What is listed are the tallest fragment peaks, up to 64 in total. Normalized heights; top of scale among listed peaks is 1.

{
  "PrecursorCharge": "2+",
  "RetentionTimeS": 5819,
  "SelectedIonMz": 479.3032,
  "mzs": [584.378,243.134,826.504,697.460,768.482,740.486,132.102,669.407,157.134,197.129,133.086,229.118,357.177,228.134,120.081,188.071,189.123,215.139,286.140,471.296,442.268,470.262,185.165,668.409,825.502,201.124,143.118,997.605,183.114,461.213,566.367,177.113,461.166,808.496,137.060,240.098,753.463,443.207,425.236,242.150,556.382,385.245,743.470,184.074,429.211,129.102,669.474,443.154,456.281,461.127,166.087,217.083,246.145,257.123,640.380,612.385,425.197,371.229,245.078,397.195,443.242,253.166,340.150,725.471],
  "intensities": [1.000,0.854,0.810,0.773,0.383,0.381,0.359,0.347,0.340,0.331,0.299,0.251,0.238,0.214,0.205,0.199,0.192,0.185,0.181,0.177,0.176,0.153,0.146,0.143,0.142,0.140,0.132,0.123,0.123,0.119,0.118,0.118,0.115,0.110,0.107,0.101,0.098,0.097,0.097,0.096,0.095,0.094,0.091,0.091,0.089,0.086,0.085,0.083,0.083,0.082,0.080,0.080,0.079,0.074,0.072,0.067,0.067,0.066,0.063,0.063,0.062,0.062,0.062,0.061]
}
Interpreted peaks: 132.10: y1 | 471.30: b5 | 584.38: b6 | 697.46: b7 | 826.50: b8 | 243.13: y2-H2O | 183.11: b2-NH3 | 253.17: b3-H2O | 566.37: b6-H2O | 808.50: b8-H2O | 556.38: a6 | 385.25: internal-ASLL
Interpretation: KAASLLLEI (high, 90%)
Calculated monoisotopic mass: 956.5906 Da
Precursor mass error: +1.3 ppm
Share of listed intensity explained: 38%
Bond coverage: 4 of 8
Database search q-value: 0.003
Protein: Eukaryotic translation initiation factor 4 gamma 1 (EIF4G1, Q04637)
Location: 1371-1379
Measured neutral mass: 956.592 Da

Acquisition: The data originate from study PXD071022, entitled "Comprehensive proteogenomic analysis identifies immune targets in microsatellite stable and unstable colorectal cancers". In terms of species, the sample is from Homo sapiens. Sample conditions: material: primary tumor tissue (large intestine); clinical group: colorectal adenocarcinoma; extract: HLA class I peptides (W6/32 immunoprecipitation). No protease was used to prepare these peptides. Tandem mass spectra were obtained on Orbitrap Ascend.